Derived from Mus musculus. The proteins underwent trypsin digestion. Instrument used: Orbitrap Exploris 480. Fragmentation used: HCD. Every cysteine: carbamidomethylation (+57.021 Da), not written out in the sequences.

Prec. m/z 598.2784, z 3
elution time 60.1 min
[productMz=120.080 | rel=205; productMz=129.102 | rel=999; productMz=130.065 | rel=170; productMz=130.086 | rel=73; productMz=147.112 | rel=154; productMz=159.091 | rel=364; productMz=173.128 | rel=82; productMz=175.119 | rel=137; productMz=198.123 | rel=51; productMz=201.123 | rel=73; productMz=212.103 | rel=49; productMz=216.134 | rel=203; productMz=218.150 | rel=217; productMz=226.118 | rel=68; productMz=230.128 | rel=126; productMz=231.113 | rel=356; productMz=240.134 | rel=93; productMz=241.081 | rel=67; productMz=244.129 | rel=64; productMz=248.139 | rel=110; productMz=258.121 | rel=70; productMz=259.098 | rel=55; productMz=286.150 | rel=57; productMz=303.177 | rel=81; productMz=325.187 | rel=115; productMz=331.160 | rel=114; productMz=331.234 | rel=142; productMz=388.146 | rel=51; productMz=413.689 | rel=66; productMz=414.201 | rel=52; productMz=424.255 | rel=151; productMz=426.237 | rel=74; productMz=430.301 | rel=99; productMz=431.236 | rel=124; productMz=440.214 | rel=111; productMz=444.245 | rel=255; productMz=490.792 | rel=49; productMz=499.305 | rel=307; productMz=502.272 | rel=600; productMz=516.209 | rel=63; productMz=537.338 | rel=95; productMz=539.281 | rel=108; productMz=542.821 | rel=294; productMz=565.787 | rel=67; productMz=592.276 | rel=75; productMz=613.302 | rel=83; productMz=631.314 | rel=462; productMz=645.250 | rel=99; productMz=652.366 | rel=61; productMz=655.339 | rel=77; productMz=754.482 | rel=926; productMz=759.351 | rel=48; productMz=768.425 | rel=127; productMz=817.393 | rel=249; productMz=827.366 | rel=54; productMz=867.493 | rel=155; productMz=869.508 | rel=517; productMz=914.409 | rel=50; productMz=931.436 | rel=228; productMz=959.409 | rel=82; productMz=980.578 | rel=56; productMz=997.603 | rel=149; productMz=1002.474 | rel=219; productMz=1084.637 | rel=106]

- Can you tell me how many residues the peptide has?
  14 amino acid residues.

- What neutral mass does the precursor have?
  Neutral mass: 1791.813 Da; formula: (m/z − 1.00728) × 3.

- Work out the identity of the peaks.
  175.119 is y1; 303.177 is y2; 431.236 is y3; 502.272 is y4; 631.314 is y5; 817.393 is y6; 931.436 is y7; 1002.474 is y8; 565.787 is y9++; 759.351 is y12++; 286.150 is y2-NH3; 613.302 is y5-H2O; 914.409 is y7-NH3; 258.121 is b2-H2O; 388.146 is b3-NH3; 516.209 is b4-H2O; 645.250 is b5-H2O; 959.409 is b8-NH3; 248.139 is a2; 592.276 is p-H2O+++; 120.080 is Imm-F; 159.091 is Imm-W

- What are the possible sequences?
  QFEEEKANWEAQQR
Estimated probability: 0.99

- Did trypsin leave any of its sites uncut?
  1 in total, after K6.

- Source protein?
  Septin-7 (Septin7, O55131), residues 402 to 415.

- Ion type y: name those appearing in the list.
  y1, y2, y3, y4, y5, y6, y7, y8, y9 and y12.

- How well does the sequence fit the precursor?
  m/z calculated: 598.2798. Resulting error: -2.4 ppm.